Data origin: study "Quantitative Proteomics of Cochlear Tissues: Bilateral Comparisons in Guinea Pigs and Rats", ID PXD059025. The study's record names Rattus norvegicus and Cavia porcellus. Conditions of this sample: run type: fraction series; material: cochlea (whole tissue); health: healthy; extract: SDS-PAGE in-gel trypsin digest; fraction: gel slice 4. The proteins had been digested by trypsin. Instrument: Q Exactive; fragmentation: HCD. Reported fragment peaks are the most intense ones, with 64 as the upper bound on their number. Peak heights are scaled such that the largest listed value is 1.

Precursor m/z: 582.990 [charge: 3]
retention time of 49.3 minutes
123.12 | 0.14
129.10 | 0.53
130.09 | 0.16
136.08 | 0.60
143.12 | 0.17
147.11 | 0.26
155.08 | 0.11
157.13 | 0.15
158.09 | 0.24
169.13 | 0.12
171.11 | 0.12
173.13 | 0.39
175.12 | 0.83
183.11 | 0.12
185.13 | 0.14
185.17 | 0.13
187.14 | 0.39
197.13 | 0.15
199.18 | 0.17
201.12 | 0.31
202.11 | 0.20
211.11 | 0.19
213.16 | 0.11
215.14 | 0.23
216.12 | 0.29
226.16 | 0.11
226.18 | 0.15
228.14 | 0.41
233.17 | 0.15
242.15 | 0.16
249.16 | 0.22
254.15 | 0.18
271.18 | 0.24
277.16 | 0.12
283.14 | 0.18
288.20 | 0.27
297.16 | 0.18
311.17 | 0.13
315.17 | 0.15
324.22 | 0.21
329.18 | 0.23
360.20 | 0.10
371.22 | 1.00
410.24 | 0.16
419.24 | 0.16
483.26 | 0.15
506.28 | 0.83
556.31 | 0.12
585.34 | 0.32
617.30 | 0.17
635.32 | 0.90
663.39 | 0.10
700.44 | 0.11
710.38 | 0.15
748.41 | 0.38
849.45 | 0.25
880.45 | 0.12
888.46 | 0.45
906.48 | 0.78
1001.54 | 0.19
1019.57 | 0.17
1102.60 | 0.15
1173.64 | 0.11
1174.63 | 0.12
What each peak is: y1 175.12; y2 288.20; y3 419.24; y4 506.28; y5 635.32; y6 748.41; y7 849.45; y8 906.48; y9 1019.57; b2 228.14; b3 315.17; b5 556.31; y1-NH3 158.09; y2-NH3 271.18; y5-H2O 617.30; y8-H2O 888.46; y9-H2O 1001.54; y10-H2O 1102.60; y11-H2O 1173.64; y11-NH3 1174.63; b2-NH3 211.11; b3-H2O 297.16; b4-H2O 410.24; b7-H2O 710.38; int(LG-CO) 143.12; int(LG) 171.11; int(SL-CO) 173.13; int(SL-H2O) 183.11; int(TL-CO) 187.14; int(TL-H2O) 197.13; int(SL) 201.12; int(TL) 215.14; int(LQ) 242.15; int(QSL-H2O) 311.17; int(QSL) 329.18
Candidates:
1) VQSLQATLGTLESMLR [confident]
Chemical formula: C74H131N21O25S
Monoisotopic mass: 1745.9346 Da
Bonds covered: 12 of 15
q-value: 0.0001
Taxon: Cavia porcellus
Stretches of unproven order: V1-Q2, L4-Q5, A6-T7